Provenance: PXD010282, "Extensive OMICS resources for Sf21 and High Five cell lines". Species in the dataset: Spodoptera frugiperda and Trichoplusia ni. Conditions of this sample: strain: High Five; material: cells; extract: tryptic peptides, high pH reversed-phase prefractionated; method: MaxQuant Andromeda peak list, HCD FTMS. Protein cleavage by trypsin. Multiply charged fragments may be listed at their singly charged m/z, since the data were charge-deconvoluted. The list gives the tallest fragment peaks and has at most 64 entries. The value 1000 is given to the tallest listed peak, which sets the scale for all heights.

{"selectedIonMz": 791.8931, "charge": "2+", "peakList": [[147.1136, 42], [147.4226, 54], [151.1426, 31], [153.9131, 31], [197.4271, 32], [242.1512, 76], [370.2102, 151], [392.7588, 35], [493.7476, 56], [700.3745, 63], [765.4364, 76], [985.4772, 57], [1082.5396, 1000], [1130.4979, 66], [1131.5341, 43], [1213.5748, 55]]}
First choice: IQQMPPGMPSAAQAR (90%)
Mods: none
Calculated monoisotopic mass: 1581.7756 Da
Explained intensity: 75%
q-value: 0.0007
Protein: Cleavage stimulation factor subunit 2 isoform X1 (LOC113505766, A0A7E5WU60)
Neutral mass: 1581.772 Da
Residues whose order the peaks leave open: I1-Q2, P6-M8, P9-R15
Interpreted peaks: {"700.3745": "y7", "985.4772": "y10 +PGM", "1082.5396": "y11 +P", "1213.5748": "y12 +M", "242.1512": "b2 +IQ", "370.2102": "b3 +Q"}